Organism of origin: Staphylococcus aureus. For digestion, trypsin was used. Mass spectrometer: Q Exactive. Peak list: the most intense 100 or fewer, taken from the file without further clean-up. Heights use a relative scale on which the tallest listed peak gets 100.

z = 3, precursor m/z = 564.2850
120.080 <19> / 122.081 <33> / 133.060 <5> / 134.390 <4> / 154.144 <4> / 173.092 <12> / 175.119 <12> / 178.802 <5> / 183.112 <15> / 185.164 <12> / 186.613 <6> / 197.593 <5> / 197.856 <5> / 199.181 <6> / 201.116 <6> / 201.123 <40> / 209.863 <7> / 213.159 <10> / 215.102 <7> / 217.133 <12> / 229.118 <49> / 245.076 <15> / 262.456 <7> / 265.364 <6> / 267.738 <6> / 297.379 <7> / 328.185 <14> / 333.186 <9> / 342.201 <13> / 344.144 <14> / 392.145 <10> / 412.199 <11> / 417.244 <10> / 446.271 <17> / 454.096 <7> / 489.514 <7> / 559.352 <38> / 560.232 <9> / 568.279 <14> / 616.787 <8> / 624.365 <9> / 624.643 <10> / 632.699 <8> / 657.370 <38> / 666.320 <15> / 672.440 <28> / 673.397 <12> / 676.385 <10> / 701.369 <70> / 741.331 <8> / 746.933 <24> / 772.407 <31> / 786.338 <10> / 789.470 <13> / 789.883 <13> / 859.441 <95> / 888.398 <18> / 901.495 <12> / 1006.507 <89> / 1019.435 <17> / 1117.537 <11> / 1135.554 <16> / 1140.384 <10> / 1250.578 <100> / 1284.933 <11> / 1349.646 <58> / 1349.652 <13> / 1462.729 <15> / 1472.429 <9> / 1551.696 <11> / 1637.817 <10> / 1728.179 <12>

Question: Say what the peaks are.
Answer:
1250.578,y(10)
859.441,y(7)
1006.507,y(8)
701.369,y(5)
1349.646,y(11)
229.118,b(2)
201.123,a(2)
772.407,y(6)
120.080,imm(F)
1135.554,y(9)
1462.729,y(12)
666.320,y(11)-H2O 2+
245.076,int. DE
568.279,y(9) 2+
328.185,int. DIV
344.144,int. VDE
342.201,b(3)
185.164,int. IV-CO
175.119,y(1)
1117.537,y(9)-H2O
392.145,int. DEF
417.244,y(3)
213.159,int. IV
616.787,y(10)-H2O 2+
215.102,int. VD

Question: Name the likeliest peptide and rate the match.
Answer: LDIVDEFSAHFIER, secure, 99%

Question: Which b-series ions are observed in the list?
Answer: b2 and b3.

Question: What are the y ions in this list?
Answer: y1, y3, y5, y6, y7, y8, y9, y10, y11 and y12.

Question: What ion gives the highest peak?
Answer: Ion y(10) is the peak at m/z 1250.578: the last 10 residues (DEFSAHFIER), charge 1+.

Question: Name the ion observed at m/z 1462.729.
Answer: At m/z 1462.729: y(12), corresponding to the last 12 residues (IVDEFSAHFIER), charge 1+.